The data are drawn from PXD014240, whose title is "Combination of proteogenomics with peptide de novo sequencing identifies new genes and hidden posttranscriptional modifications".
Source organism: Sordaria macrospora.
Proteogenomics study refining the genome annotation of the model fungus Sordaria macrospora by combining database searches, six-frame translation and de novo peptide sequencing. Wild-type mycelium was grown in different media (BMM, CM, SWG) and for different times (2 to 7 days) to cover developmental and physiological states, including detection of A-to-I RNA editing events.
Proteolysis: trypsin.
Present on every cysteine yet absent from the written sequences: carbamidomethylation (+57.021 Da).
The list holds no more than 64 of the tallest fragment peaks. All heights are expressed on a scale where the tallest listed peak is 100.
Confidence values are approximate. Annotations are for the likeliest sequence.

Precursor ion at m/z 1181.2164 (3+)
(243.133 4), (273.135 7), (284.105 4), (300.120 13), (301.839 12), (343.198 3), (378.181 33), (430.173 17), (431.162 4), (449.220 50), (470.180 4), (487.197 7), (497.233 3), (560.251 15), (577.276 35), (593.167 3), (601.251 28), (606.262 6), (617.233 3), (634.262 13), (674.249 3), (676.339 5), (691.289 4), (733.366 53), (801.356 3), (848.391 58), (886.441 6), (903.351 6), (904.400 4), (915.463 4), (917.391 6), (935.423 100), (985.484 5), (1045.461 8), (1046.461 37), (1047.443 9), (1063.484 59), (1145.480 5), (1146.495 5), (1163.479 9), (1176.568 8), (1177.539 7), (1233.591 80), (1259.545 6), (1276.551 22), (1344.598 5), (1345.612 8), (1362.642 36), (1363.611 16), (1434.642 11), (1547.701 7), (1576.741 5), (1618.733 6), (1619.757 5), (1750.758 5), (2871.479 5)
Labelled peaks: 243.133 = int. IE | 273.135 = a(2) | 284.105 = b(2)-17 | 343.198 = int. TGIA | 378.181 = y(3) | 430.173 = b(3) | 449.220 = y(4) | 487.197 = b(4) | 560.251 = y(5)-17 | 577.276 = y(5) | 617.233 = b(5)-17 | 634.262 = b(5) | 674.249 = b(6)-17 | 676.339 = y(6) | 691.289 = b(6) | 733.366 = y(7) | 848.391 = y(8) | 903.351 = b(8) | 935.423 = y(9) | 1045.461 = y(10)-18 | 1046.461 = y(10)-17 | 1063.484 = y(10) | 1145.480 = b(10)-18 | 1163.479 = b(10) | 1176.568 = y(11) | 1233.591 = y(12) | 1259.545 = b(11)-17 | 1276.551 = b(11) | 1344.598 = y(13)-18 | 1345.612 = y(13)-17 | 1362.642 = y(13) | 1434.642 = b(13) | 1547.701 = b(14) | 1576.741 = y(15) | 1618.733 = b(15)
Possible sequences:
1. NWEGFGPDPYLTGIAMSETIEGIQSN[+0.9840]GVQACAK [high]
Elemental formula: C154H233N39O53S2
Precursor mass error: +2.7 ppm
Backbone bonds with an ion: 22 of 32
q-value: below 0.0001
Protein: Beta-glucosidase cel3A (SMACR_05638, A0A8S8ZIP8)
Residues: 151-183
Protein's organism: Sordaria macrospora
Precursor neutral mass: 3540.627 Da
Order not shown by the fragments: N1-E3, P7-D8, P9-Y10, T12-G13, M16-E18, T19-I20, C31-K33